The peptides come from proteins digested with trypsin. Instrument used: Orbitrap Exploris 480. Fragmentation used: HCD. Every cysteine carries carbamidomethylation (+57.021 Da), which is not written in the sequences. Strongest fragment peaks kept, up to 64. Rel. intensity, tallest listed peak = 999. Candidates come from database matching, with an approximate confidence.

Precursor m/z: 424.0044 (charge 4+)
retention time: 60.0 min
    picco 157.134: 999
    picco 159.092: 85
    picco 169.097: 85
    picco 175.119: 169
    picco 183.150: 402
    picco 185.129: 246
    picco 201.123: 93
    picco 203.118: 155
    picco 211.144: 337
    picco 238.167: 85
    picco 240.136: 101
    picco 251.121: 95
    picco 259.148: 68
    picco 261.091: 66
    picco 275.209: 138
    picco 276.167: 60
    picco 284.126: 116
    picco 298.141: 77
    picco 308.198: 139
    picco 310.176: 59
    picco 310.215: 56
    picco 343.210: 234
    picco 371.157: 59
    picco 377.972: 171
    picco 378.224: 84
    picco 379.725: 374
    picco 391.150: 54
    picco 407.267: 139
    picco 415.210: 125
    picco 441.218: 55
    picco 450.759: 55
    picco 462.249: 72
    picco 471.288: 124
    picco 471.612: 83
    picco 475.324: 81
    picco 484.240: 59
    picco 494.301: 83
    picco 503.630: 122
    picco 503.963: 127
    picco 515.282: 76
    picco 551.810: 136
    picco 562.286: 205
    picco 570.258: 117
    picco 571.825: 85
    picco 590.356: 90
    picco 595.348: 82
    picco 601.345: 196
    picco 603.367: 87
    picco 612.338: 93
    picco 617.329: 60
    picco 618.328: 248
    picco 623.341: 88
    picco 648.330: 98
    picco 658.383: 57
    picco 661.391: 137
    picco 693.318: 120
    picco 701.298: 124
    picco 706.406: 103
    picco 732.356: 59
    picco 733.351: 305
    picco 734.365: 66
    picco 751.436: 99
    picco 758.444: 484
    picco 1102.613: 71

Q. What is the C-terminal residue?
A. It is lysine (K).

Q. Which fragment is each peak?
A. 157.13 a(2); 758.44 y(7); 379.73 y(7)^2; 185.13 b(2); 601.35 y(11)^2; 377.97 y(14)^4; 308.20 LPP internal; 407.27 PPIV internal; 275.21 y(2); 661.39 y(6); 551.81 y(10)^2; 503.96 y(14)^3 M+1; 503.63 y(14)^3; 284.13 PAD internal; 612.34 PADSLK internal; 590.36 y(5); 623.34 PPIVSE internal; 238.17 y(4)^2; 378.22 y(14)^4 M+1; 494.30 PPIVS internal; 475.32 y(4); 1102.61 y(10); 371.16 PADS internal; 484.24 PADSL internal; 310.22 PIV internal

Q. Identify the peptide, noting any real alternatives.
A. ALPPIVSEKPADSLKK
Confidence: 0.99